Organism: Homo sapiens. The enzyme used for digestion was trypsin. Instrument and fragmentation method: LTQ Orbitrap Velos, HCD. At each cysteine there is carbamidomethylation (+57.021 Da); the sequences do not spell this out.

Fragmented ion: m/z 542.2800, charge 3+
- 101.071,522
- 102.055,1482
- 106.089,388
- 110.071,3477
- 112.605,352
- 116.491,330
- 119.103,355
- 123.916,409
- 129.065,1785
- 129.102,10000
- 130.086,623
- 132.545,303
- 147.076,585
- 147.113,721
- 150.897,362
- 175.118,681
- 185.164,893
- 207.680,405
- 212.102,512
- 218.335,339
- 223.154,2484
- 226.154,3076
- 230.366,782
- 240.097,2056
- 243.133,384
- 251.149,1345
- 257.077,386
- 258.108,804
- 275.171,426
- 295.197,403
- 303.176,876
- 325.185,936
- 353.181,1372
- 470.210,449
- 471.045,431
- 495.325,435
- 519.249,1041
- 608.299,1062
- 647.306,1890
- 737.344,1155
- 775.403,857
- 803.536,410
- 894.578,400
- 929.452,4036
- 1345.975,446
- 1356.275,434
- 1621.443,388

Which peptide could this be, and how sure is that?
1. HIIEDEIKQSEQR (0.99)

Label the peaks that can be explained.
110.071 imm. H, 223.154 a2, 647.306 y5, 102.055 imm. E, 251.149 b2, 737.344 b6, 608.299 b5, 519.249 y4, 303.176 y2, 775.403 y6, 175.118 y1, 101.071 imm. Q

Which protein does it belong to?
Adenomatous polyposis coli protein (APC, P25054), residues 1054 to 1066.

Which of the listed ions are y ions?
y1, y2, y4, y5 and y6.

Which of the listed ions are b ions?
b2, b5 and b6.

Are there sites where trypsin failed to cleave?
Total missed: 1 (after K8).